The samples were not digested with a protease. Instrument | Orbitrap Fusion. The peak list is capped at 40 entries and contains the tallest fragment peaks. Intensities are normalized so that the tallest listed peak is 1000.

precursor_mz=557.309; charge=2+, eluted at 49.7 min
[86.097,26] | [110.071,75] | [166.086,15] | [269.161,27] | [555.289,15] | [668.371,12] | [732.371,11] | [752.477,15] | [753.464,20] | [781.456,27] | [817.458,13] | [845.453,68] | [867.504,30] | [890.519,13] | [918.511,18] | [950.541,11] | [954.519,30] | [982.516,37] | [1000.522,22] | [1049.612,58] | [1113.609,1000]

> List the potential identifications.
VM(+15.99)DTRILHI - 0.95

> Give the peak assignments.
86.10 -> imm. L/I | 110.07 -> imm. H | 269.16 -> y2+ | 555.29 -> b5-CH4SO+ | 668.37 -> b6-CH4SO+ | 732.37 -> b6+ | 752.48 -> y6+ | 781.46 -> b7-CH4SO+ | 817.46 -> a7+ | 845.45 -> b7+ | 867.50 -> y7+ | 918.51 -> b8-CH4SO+ | 950.54 -> y8-CH4SO+ | 954.52 -> a8+ | 982.52 -> b8+ | 1113.61 -> prec+